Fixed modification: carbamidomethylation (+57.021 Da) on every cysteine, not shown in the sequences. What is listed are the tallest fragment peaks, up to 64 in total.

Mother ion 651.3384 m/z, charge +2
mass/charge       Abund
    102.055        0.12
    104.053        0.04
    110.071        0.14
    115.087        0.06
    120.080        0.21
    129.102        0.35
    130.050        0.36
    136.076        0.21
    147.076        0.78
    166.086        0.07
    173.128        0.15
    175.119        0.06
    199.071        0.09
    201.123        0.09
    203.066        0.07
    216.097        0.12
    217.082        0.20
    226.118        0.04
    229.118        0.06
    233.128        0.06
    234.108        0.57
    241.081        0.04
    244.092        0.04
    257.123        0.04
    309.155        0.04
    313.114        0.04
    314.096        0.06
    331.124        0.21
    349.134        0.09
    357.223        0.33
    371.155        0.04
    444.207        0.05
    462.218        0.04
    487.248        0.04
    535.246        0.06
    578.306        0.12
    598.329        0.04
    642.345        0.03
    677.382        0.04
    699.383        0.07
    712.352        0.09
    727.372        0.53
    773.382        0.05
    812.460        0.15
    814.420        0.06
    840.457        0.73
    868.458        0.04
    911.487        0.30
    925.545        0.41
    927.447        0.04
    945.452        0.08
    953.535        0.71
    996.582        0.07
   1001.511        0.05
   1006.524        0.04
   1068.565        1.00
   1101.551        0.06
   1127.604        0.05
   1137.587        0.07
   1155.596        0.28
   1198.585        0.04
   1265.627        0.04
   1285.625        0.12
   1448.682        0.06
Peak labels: {"y1": 147.076, "y2": 234.108, "y3": 349.134, "y4": 462.218, "y9": 945.452, "y10": 1101.551, "b2": 201.123, "b3": 357.223, "b6": 598.329, "b7": 727.372, "b8": 840.457, "b9": 953.535, "b10": 1068.565, "b11": 1155.596, "b11^2": 578.306, "y1-NH3": 130.050, "y2-H2O": 216.097, "y2-NH3": 217.082, "y3-H2O": 331.124, "y4-H2O": 444.207, "y9-H2O": 927.447, "b11-H2O": 1137.587, "a2": 173.128, "a8": 812.460, "a9": 925.545, "a11": 1127.604, "internal DS": 203.066, "internal LD": 229.118, "internal PGSE": 371.155, "imm. E": 102.055}
Proposed sequence: SLRPGSELLDSQ [0.99]
Modifications: none | Formula: C54H92N16O21 | Calculated monoisotopic mass: 1300.6623 Da | Share of listed intensity explained: 73% | Bonds covered: 8 of 11 | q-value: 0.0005 | Taxon: Mus musculus | Order not fixed by the main ion series: S1-L2, P4-S6

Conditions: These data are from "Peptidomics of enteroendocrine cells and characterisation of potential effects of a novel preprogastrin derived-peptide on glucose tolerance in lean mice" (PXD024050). The sample originates from Mus musculus. There was no protease digestion in this experiment. Instrument of acquisition: Q Exactive.